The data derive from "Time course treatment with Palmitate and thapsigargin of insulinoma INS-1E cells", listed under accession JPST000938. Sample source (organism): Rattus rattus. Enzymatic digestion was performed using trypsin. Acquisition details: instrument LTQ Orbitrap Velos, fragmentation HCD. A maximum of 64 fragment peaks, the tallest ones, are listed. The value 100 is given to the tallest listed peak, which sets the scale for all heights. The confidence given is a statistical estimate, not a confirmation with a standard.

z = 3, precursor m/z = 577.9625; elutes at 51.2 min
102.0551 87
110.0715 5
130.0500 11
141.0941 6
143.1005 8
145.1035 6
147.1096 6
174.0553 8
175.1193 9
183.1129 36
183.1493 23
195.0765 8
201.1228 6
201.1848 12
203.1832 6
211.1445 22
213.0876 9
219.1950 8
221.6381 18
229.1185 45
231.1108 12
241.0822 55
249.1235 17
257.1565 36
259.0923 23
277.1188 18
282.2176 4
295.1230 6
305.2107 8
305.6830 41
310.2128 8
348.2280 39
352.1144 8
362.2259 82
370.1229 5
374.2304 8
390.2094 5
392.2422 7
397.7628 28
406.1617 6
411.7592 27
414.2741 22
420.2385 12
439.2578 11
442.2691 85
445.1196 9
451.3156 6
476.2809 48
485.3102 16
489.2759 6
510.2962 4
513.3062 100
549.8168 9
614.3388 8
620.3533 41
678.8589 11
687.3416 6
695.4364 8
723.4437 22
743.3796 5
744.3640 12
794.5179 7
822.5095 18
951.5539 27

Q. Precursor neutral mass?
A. The value is 1730.866 Da, the product of (m/z − 1.00728) and 3.

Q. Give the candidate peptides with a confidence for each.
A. [iTRAQ8plex]-HAPLVEFEEEEV
Reliability: 99%

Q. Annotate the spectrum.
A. 513.3062 is b2, 102.0551 is E immonium, 442.2691 is b1, 362.2259 is b4++, 241.0822 is int(EE-H2O), 476.2809 is b6++, 229.1185 is y2-H2O, 305.6830 is b3++, 257.1565 is b2++, 411.7592 is b5++, 951.5539 is b6, 259.0923 is int(EE), 183.1493 is int(PL-CO), 211.1445 is int(PL), 414.2741 is a1, 723.4437 is b4, 277.1188 is int(EF), 822.5095 is b5, 221.6381 is b1++, 249.1235 is int(EF-CO), 485.3102 is a2, 678.8589 is b9++, 439.2578 is int(PLVE), 549.8168 is b7++, 305.2107 is tag ion, 310.2128 is int(PLV), 614.3388 is b8++, 794.5179 is a5, 489.2759 is int(LVEF), 406.1617 is int(EFE), 743.3796 is b10++, 110.0715 is H immonium